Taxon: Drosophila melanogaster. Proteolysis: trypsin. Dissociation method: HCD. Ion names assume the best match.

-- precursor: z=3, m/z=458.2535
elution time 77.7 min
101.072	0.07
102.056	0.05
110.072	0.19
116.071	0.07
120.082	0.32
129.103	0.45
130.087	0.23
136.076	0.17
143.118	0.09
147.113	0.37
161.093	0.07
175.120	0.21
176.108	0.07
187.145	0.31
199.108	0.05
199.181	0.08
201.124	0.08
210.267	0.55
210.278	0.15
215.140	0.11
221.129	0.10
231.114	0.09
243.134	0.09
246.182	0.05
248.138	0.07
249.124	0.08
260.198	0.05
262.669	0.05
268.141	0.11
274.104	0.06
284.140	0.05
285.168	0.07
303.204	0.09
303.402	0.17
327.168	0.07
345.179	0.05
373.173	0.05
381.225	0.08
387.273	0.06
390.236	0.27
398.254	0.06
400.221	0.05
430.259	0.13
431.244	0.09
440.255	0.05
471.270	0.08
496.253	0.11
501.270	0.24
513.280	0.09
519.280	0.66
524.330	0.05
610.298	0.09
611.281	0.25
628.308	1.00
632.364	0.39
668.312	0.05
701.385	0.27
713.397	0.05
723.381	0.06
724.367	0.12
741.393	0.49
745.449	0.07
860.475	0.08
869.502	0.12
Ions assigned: [(147.113, "y1 +K"), (246.182, "y2 +V"), (303.204, "y3 +G"), (390.236, "y4 +S"), (519.280, "y5 +E"), (632.364, "y6 +I"), (745.449, "y7 +L"), (860.475, "y8 +D"), (285.168, "b2 +QR"), (398.254, "b3 +I"), (513.280, "b4 +N(+0.98)"), (628.308, "b5 +D"), (741.393, "b6 +L"), (129.103, "y1-H2O"), (130.087, "y1-NH3"), (501.270, "y5-H2O"), (268.141, "b2-NH3"), (381.225, "b3-NH3"), (496.253, "b4-NH3"), (248.138, "b4-H2O 2+"), (610.298, "b5-H2O"), (611.281, "b5-NH3"), (723.381, "b6-H2O"), (724.367, "b6-NH3"), (101.072, "a1"), (713.397, "a6"), (215.140, "int IE-CO"), (243.134, "int IE"), (274.104, "int ESG"), (373.173, "int ESGV"), (102.056, "imm E")]
First choice: QRIN(+0.98)DLIESGVK [98%]
Elemental formula: C58H101N17O21
Error: +2.1 ppm
Backbone bonds with an ion: 10 of 11
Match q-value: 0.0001
Residues whose order the peaks leave open: Q1-R2